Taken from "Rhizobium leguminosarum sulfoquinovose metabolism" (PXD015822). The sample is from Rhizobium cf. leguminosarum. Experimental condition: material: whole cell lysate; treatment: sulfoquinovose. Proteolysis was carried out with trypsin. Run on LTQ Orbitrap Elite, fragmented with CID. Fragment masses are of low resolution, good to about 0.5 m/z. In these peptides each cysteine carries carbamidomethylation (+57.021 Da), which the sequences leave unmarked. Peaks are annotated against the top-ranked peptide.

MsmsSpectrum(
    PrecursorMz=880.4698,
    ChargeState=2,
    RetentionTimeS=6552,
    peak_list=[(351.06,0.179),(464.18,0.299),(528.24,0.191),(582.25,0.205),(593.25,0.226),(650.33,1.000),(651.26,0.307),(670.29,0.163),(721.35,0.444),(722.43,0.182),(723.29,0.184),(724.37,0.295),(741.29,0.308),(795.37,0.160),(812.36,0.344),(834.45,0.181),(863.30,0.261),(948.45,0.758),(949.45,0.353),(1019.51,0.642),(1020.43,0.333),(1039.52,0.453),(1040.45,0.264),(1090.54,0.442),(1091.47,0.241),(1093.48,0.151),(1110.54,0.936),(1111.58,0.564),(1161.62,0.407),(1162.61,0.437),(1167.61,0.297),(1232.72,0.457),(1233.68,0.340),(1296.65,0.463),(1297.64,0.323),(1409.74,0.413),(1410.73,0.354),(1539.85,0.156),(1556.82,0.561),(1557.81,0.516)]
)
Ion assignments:
* 351.06 = y3
* 464.18 = y4
* 593.25 = y5
* 650.33 = y6
* 721.35 = y7
* 834.45 = y8
* 948.45 = y9
* 1019.51 = y10
* 1090.54 = y11
* 1161.62 = y12
* 1232.72 = y13
* 528.24 = b6
* 670.29 = b8
* 741.29 = b9
* 812.36 = b10
* 1039.52 = b12
* 1110.54 = b13
* 1167.61 = b14
* 1296.65 = b15
* 1409.74 = b16
* 1556.82 = b17
* 582.25 = b7-NH3
* 723.29 = b9-H2O
* 724.37 = b9-NH3
* 795.37 = b10-NH3
* 1093.48 = b13-NH3
* 1539.85 = b17-NH3
* 651.26 = y6+i
* 722.43 = y7+i
* 949.45 = y9+i
* 1020.43 = y10+i
* 1040.45 = b12+i
* 1091.47 = y11+i
* 1111.58 = b13+i
* 1233.68 = y13+i
* 1297.64 = b15+i
* 1410.73 = b16+i
* 1557.81 = b17+i
Candidates:
#1 NTAAAVAAAANLAGELFGK [very high]
Modifications: none
Molecular formula: C77H126N22O25
Calculated monoisotopic mass: 1758.9264 Da
Precursor error: -0.8 ppm
Intensity explained: 95%
Bond coverage: 12 of 18
Protein: mannose-1-phosphate guanylyltransferase (HLI17_26455, A0A7Y2R9R7)
Location: 578-596
Residues the ladder does not order: N1-V6, G18-K19